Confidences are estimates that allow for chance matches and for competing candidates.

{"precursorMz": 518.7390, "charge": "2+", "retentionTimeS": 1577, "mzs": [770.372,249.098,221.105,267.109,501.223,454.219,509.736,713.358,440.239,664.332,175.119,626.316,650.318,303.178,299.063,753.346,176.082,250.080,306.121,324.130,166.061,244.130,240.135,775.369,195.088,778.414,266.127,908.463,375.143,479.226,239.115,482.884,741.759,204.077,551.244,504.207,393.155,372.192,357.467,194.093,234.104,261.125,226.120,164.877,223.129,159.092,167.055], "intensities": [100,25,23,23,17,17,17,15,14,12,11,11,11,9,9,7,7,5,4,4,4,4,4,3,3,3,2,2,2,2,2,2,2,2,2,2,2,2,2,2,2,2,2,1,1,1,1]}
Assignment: EHGSWHQR
Probability: 0.99
Formula: C44H61N17O13
Monoisotopic mass: 1035.4635 Da
Bonds covered: 7 of 7
Observed mass: 1035.463 Da
Order not shown by the fragments: none
Identified fragments: 175.119 = y_1, 303.178 = y_2, 440.239 = y_3, 626.316 = y_4, 713.358 = y_5, 770.372 = y_6, 454.219 = y_7++, 267.109 = b_2, 324.130 = b_3, 753.346 = y_6-NH3, 249.098 = b_2-H2O, 306.121 = b_3-H2O, 393.155 = b_4-H2O, 239.115 = a_2, 509.736 = precursor-H2O++, 195.088 = int(HG), 266.127 = int(HQ), 159.092 = imm W

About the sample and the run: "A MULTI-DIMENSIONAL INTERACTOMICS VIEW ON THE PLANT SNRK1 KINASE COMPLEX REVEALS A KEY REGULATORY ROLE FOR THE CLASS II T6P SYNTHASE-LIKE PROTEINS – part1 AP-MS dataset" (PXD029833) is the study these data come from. In terms of species, the sample is from Arabidopsis thaliana. The enzyme used for digestion was trypsin.